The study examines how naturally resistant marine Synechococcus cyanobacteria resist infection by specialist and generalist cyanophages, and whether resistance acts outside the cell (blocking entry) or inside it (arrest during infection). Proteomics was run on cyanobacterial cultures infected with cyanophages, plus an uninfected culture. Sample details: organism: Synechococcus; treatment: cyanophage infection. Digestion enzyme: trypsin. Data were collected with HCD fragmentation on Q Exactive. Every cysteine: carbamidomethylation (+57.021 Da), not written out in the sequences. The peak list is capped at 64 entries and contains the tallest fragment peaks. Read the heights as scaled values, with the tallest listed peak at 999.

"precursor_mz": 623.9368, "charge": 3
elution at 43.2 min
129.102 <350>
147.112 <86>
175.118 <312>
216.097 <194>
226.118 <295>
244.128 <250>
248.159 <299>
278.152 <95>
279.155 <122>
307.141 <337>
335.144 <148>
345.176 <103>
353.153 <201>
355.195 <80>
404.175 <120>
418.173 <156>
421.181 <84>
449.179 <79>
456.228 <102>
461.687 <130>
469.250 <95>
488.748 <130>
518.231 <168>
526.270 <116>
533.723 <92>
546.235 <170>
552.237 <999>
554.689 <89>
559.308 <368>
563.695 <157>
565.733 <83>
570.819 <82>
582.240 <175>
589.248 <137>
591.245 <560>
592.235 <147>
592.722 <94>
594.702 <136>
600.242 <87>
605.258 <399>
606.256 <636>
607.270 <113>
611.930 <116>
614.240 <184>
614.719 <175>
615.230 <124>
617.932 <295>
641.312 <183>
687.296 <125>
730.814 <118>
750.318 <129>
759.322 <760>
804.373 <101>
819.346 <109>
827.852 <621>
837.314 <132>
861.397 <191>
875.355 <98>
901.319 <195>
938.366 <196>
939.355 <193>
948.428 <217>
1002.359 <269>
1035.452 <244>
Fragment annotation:
y1: 175.12
y4: 456.23
y6: 641.31
y7: 804.37
y8: 861.40
y9: 948.43
y10: 1035.45
y10(2+): 518.23
y14(2+): 687.30
y15(2+): 730.81
y16(2+): 759.32
y17(2+): 827.85
y17(3+): 552.24
b2: 216.10
b3: 353.15
b9(2+): 418.17
b10(2+): 461.69
b12(2+): 533.72
y12-H2O(2+): 606.26
y16-H2O(2+): 750.32
y17-NH3(2+): 819.35
b3-H2O: 335.14
precursor-H2O(3+): 617.93
ID: SQHGSGSGHSSGYGQHGSR - 0.99
Precursor error: -0.7 ppm; Cleavage: one end was not made by the enzyme